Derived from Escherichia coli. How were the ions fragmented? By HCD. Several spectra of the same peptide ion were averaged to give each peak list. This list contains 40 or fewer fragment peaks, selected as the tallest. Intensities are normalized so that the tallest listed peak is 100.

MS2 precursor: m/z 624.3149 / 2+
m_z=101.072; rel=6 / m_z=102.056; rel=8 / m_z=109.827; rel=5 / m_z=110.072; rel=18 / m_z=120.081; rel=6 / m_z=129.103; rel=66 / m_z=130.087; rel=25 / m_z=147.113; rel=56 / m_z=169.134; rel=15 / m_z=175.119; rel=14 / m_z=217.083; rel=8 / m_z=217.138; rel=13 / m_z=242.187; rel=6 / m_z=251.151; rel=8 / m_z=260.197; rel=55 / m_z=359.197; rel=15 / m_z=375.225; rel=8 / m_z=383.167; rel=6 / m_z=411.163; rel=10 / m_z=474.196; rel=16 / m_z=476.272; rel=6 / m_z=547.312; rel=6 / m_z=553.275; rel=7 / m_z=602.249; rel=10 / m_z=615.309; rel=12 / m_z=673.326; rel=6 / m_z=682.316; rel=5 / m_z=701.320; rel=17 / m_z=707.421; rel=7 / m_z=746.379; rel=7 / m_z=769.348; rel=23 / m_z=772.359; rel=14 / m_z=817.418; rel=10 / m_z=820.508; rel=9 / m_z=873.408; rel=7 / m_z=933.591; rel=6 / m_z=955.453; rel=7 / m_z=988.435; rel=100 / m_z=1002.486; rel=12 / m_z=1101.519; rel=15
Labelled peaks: 147.113 -> y1 +K | 260.197 -> y2 +L | 375.225 -> y3 +D | 476.272 -> y4 +T | 547.312 -> y5 +A | 474.196 -> b4 | 602.249 -> b5 +Q | 701.320 -> b6 +V | 772.359 -> b7 +A | 873.408 -> b8 +T | 988.435 -> b9 +D | 1101.519 -> b10 +L | 129.103 -> y1-H2O | 130.087 -> y1-NH3 | 242.187 -> y2-H2O | 673.326 -> a6 | 615.309 -> p-H2O 2+ | 217.083 -> internal TD | 101.072 -> imm(Q)
Assignment: SRN[Deamidated]DQVATDLK (90%); SRNDQ[Deamidated]VATDLK (10%)
The site of the modification is ambiguous.
PTMs: deamidation on N3
Molecular formula: C50H86N16O21
Taxon: Escherichia coli